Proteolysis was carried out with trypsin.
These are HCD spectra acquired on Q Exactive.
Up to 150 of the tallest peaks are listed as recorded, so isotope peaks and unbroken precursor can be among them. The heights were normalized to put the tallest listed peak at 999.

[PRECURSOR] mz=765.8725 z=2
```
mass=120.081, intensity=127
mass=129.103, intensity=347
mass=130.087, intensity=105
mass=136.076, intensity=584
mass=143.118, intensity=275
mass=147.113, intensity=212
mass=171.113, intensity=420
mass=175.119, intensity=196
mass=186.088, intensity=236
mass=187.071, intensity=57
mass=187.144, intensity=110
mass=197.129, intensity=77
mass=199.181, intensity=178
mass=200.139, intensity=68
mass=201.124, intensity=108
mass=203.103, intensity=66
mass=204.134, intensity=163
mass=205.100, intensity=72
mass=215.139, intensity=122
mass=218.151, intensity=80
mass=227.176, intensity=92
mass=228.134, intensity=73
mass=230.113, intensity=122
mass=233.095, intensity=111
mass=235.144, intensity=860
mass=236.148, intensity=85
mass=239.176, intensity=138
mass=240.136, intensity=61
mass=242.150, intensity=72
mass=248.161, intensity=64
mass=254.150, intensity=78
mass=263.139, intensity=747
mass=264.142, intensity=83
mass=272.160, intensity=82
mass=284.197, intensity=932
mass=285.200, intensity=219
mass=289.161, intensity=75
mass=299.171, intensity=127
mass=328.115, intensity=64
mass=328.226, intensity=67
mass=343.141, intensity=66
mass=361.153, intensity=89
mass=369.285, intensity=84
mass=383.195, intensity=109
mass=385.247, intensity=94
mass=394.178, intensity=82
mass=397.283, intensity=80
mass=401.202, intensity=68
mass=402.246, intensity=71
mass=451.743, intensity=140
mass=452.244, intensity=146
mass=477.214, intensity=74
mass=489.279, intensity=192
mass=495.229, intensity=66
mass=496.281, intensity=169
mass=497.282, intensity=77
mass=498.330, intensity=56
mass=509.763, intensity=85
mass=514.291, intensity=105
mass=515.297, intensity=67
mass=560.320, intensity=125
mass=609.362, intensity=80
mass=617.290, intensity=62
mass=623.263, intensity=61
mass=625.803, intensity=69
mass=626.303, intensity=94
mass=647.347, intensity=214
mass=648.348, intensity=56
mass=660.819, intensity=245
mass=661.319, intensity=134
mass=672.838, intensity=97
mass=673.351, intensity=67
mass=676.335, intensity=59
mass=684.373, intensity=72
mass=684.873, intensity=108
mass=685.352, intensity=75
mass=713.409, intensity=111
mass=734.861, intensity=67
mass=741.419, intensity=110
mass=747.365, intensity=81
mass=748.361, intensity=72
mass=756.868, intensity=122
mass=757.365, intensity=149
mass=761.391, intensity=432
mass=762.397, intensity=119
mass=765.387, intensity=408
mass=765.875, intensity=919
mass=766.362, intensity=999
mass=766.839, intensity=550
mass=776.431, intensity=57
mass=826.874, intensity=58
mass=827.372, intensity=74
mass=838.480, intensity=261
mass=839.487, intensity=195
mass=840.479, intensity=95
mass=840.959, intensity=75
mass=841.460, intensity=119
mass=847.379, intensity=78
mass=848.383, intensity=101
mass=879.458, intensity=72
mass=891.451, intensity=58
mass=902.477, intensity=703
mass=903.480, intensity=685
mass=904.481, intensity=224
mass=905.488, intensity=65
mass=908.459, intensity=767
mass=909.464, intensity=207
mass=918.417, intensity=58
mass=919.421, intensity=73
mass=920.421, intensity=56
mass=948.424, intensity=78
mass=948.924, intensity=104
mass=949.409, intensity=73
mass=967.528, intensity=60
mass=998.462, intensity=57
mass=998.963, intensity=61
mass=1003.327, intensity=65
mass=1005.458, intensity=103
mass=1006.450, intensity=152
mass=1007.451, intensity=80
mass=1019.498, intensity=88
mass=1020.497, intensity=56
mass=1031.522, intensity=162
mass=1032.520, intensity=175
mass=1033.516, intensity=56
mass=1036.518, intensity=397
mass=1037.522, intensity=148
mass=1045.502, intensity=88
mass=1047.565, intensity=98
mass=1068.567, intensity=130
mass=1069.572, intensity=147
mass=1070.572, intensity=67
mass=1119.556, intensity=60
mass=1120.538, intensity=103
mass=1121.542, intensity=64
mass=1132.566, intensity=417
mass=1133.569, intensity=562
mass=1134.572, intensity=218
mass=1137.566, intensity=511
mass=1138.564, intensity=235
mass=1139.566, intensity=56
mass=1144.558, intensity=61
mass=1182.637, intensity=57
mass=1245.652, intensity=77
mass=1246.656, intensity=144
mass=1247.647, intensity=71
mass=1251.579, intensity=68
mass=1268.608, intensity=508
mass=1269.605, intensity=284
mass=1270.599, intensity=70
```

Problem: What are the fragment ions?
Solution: prec++ = 765.88; a2 = 235.14; y8 = 908.46; b2 = 263.14; immonium Y = 136.08; y10 = 1137.57; y11 = 1268.61; y7 = 761.39; y9 = 1036.52; y11 iso1 = 1269.61; y10 iso1 = 1138.56; y6 = 647.35; y8 iso1 = 909.46; y1 = 175.12; y4 = 489.28; prec-NH3++ = 757.37; y9 iso1 = 1037.52; immonium F = 120.08; y5 = 560.32; prec-H2O++ = 756.87; y7 iso1 = 762.40; y10-NH3 = 1120.54; y11-H2O++ iso1 = 626.30; int. MTQ = 361.15; y9-NH3 = 1019.50; a2 iso1 = 236.15; b2 iso1 = 264.14; int. ASL = 272.16; b3 = 394.18; int. ASL-H2O = 254.15; y2 = 289.16; b4-H2O = 477.21; y3 = 402.25; y11 iso2 = 1270.60; y11-H2O++ = 625.80; y11-NH3 = 1251.58; int. MTQ-H2O = 343.14; b4 = 495.23; y10-NH3 iso1 = 1121.54; y10-H2O = 1119.56; y9-NH3 iso1 = 1020.50; y10 iso2 = 1139.57; y6 iso1 = 648.35

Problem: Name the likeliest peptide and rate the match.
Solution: YVMTQFNSASLNR
Probability: 99%